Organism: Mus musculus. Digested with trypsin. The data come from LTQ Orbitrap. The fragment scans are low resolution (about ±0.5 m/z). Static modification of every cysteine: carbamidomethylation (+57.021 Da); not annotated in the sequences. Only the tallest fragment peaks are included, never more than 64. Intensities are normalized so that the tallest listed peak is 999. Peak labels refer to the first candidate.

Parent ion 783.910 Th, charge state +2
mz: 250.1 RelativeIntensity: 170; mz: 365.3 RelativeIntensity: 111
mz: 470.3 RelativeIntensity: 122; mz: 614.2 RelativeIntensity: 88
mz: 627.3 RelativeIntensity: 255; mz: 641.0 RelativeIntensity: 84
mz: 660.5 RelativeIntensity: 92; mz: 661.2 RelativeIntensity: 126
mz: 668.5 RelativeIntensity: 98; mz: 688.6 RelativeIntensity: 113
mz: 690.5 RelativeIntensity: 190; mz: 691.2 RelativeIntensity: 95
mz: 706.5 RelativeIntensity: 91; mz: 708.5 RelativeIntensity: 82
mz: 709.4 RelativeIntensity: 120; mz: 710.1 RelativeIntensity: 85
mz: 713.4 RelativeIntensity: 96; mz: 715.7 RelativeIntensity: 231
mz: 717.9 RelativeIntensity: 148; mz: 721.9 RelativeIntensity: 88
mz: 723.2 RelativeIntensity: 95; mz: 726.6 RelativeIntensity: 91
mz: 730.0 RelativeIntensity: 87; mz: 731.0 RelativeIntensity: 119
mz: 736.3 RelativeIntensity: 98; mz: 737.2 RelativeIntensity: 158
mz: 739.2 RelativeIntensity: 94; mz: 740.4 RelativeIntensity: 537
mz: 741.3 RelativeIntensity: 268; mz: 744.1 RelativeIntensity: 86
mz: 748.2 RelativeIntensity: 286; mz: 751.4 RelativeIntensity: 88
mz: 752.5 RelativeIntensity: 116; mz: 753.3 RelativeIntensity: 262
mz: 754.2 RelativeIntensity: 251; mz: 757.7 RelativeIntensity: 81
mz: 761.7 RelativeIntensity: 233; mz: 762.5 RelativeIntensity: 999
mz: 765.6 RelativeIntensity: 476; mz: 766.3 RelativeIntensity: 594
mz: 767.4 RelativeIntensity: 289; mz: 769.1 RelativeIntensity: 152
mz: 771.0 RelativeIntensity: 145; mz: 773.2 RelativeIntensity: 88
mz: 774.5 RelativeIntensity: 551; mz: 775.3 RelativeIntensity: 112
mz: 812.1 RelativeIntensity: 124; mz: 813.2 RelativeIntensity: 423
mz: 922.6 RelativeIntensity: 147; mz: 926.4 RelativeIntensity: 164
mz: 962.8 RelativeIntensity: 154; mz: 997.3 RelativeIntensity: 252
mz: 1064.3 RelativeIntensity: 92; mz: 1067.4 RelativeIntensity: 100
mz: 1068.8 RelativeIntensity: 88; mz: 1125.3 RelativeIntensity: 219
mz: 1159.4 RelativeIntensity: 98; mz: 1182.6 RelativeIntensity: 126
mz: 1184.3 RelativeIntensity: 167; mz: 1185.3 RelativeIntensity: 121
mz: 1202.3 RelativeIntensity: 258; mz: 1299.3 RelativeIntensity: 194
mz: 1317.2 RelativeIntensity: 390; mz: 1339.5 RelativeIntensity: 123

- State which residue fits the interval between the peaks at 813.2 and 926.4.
  With a residue mass of 113.1, leucine or isoleucine (L/I) matches the gap of 113.2.

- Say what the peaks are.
  y2 +PK[+6.0201] 250.1
y3 +D 365.3
y5 +MM 627.3
y6 +W 813.2
y7 +I 926.4
y8 +A 997.3
y9 +Q 1125.3
y11 +TL 1339.5
b10 1202.3
b11 +D 1317.2
b7-H2O 736.3
b7-NH3 737.2
parent-H2O(2+) 774.5

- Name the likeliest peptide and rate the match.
  INTLQAIWMMDPK[+6.0201] (99%)

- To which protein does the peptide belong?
  Heat shock protein 75 kDa, mitochondrial (Trap1, Q9CQN1), residues 294 to 306.

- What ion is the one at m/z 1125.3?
  That peak, m/z 1125.3, is y9: the last 9 residues (QAIWMMDPK), charge 1+.

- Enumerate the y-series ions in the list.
  y2, y3, y5, y6, y7, y8, y9 and y11.

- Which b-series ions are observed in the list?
  b10 and b11.